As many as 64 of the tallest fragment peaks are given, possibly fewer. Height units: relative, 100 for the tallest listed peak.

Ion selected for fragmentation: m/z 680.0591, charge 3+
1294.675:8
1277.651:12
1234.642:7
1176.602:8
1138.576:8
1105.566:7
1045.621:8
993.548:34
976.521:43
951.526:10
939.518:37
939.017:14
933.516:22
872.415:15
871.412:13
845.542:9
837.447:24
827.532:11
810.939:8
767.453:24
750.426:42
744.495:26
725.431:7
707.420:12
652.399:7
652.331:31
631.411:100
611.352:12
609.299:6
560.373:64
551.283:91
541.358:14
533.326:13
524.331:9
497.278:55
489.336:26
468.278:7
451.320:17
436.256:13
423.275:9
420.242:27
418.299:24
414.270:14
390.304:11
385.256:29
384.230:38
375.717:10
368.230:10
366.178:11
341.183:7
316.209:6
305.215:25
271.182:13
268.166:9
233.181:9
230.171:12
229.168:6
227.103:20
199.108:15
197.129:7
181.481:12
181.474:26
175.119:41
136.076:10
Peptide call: (+304.21)-LAAALTAEPEPERPLR
Match probability: 99%
Modified residues: a TMTpro tag on the N-terminus
Calculated monoisotopic mass: 2037.1543 Da
Precursor mass error: +0.6 ppm
Explained intensity: 59%
Bonds covered: 11 of 15
Species: Mus musculus
Observed mass: 2037.155 Da
Residues the ladder does not order: A7-E8, P9-E10, P11-E12, P14-L15
Ions assigned: 175.119: y1, 385.256: y3, 541.358: y4, 271.182: y4^2, 767.453: y6, 384.230: y6^2, 993.548: y8, 497.278: y8^2, 1294.675: y11, 810.939: y15^2, 418.299: b1, 489.336: b2, 560.373: b3, 631.411: b4, 744.495: b5, 845.542: b6, 1045.621: b8, 368.230: y3-17, 524.331: y4-17, 750.426: y6-17, 375.717: y6-17^2, 976.521: y8-17, 1105.566: y9-17, 1176.602: y10-17, 1277.651: y11-17, 827.532: b6-18, 390.304: a1, 199.108: internal EP-28, 227.103: internal EP, 609.299: internal PEPER, 305.215: whole tag

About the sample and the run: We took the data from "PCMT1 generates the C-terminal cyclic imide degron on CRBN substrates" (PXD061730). Organisms in this study: Homo sapiens and Mus musculus. Proteolytic enzyme: trypsin. Acquired on Orbitrap Eclipse with HCD.